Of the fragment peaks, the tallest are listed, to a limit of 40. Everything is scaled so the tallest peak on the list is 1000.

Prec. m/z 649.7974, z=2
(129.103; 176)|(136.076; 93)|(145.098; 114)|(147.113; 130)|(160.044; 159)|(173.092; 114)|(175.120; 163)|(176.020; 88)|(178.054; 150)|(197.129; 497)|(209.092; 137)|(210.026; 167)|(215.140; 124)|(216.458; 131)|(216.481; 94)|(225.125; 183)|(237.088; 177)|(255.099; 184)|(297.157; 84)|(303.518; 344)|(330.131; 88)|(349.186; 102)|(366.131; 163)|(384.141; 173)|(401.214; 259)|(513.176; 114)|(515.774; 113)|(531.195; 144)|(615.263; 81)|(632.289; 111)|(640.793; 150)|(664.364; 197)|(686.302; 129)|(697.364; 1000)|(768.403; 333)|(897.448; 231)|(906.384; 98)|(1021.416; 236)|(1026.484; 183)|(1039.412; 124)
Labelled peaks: y1 +R (175.120), y3 +PE (401.214), y6 +PAQ (697.364), y6++ (349.186), y7 +A (768.403), y8 +E (897.448), y9 +E (1026.484), b4 (531.195), b2-H2O (255.099), b3-H2O (384.141), precursor-H2O++ (640.793), internal-PAQ (297.157), internal-EEA (330.131)
Top candidate: [+42.0106]-ETEEAPAQPER
Probability: 0.80
Other possibilities: none of these (confidence 0.20)
Precursor neutral mass: 1297.580 Da

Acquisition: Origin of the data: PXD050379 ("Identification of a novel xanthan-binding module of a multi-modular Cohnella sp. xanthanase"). Species sampled: Cohnella sp. Sample details: strain: 56 VKM B-36720; genome: JAZDQE000000000; material: culture supernatant (secretome); extract: in-gel tryptic digest. enzyme=trypsin. The spectra come from Q Exactive HF, and fragmentation was by HCD.